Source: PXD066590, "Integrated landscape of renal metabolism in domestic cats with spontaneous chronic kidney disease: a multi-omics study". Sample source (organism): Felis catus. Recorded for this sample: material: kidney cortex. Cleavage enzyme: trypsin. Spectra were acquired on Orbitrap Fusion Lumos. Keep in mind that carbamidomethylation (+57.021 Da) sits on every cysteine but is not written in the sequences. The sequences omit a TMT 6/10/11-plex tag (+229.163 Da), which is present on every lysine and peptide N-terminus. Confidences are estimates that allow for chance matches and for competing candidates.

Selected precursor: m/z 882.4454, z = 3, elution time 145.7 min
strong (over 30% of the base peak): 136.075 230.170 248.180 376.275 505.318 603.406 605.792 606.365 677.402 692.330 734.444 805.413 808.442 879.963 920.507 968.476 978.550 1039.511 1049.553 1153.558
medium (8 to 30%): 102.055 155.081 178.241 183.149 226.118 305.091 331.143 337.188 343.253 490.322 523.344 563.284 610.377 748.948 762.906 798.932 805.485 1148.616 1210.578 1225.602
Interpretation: MMAEIYANGPISCGIMATEK
Posterior probability: 99%
Theoretical neutral mass: 2644.3139 Da; Organism: Felis catus; Observed mass: 2644.314 Da; Order not shown by the fragments: M1-A3, P10-I11, S12-C13, G14-I15
Fragment assignments: 102.055 = Imm-E | 136.075 = Imm-Y | 155.081 = int(GP) | 230.170 = tag ion | 305.091 = int(SCG) | 331.143 = int(CGI) | 376.275 = y1 | 505.318 = y2 | 563.284 = b3 | 606.365 = y3 | 677.402 = y4 | 692.330 = b4 | 805.413 = b5 | 808.442 = y5 | 968.476 = b6 | 978.550 = y7 | 1039.511 = b7 | 1153.558 = b8 | 1210.578 = b9 | 1225.602 = y9